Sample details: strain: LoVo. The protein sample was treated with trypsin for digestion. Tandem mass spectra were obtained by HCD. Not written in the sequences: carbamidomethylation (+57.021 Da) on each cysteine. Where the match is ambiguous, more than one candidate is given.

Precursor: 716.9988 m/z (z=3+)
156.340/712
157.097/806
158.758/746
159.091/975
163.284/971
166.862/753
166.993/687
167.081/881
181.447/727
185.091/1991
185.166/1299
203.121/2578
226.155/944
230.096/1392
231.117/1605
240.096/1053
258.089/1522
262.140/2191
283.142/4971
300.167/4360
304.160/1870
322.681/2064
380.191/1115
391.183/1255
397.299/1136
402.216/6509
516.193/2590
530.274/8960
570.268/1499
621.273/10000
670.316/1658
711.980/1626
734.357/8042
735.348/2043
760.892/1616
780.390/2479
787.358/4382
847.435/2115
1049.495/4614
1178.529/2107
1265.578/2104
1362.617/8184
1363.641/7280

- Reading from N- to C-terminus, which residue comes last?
  Lysine (K)

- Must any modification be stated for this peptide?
  Modified: yes (carbamylation on the N-terminus).

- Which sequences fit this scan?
  (carb)-MVKQPCPSESDIITEEDK
Probability: 99%

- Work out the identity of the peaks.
  157.097,int. PS-CO
167.081,int. PS-H2O
185.091,int. PS
230.096,int. PC-CO
258.089,int. PC
262.140,y2
391.183,y3
402.216,b3
516.193,int. PSESD
530.274,b4
621.273,y5
734.357,y6
787.358,b6
847.435,y7
1049.495,y9
1178.529,y10
1265.578,y11
1362.617,y12